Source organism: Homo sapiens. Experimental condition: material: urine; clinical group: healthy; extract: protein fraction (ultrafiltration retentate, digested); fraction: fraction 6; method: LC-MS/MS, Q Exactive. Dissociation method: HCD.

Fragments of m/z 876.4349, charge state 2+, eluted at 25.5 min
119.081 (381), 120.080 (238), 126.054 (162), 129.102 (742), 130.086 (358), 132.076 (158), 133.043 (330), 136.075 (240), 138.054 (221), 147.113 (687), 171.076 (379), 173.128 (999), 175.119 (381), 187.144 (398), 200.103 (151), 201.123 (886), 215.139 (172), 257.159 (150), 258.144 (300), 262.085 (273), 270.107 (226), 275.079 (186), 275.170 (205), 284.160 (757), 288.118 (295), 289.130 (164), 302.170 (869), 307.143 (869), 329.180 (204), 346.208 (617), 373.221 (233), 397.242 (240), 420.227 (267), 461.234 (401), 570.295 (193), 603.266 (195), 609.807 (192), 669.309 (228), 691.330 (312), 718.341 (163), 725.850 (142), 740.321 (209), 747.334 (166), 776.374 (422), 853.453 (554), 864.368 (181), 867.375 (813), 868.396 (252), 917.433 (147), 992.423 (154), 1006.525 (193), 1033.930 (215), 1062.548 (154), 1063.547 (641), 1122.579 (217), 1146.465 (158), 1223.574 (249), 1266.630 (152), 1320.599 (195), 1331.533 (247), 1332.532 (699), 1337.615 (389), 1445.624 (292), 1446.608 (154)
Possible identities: {"TVTINC[Carbamidomethyl]PFKTEN[Deamidated]AQK": "99%"}
Formula: C75H122N20O26S | Theoretical neutral mass: 1750.8560 Da | Mass error: -0.4 ppm | Share of listed intensity explained: 54% | Backbone bonds with an ion: 10 of 14 | From protein: Polymeric immunoglobulin receptor (PIGR, P01833) | Position in protein: 147-161 | Residues the ladder does not order: T1-V2, P7-K9, T10-E11
Peak annotations:
119.081 381 n/a
120.080 238 immonium F
126.054 162 n/a
129.102 742 y1-H2O
130.086 358 y1-NH3
132.076 158 n/a
133.043 330 immonium C(cam)
136.075 240 n/a
138.054 221 n/a
147.113 687 y1
171.076 379 n/a
173.128 999 a2
175.119 381 n/a
187.144 398 internal TI-CO
200.103 151 internal AQ
201.123 886 b2
215.139 172 internal TI
257.159 150 y2-H2O
258.144 300 y2-NH3
262.085 273 n/a
270.107 226 n/a
275.079 186 internal NC[Carbamidomethyl]
275.170 205 y2
284.160 757 b3-H2O
288.118 295 n/a
289.130 164 n/a
302.170 869 b3
307.143 869 n/a
329.180 204 y3-NH3
346.208 617 y3
373.221 233 internal PFK
397.242 240 b4-H2O
420.227 267 n/a
461.234 401 y4
570.295 193 n/a
603.266 195 n/a
609.807 192 n/a
669.309 228 y11^2
691.330 312 y6
718.341 163 internal PFKTEN[Deamidated]
725.850 142 y12^2
740.321 209 n/a
747.334 166 n/a
776.374 422 y13^2
853.453 554 n/a
864.368 181 n/a
867.375 813 n/a
868.396 252 n/a
917.433 147 n/a
992.423 154 n/a
1006.525 193 n/a
1033.930 215 n/a
1062.548 154 n/a
1063.547 641 y9
1122.579 217 n/a
1146.465 158 n/a
1223.574 249 y10
1266.630 152 n/a
1320.599 195 n/a
1331.533 247 n/a
1332.532 699 n/a
1337.615 389 y11
1445.624 292 n/a
1446.608 154 n/a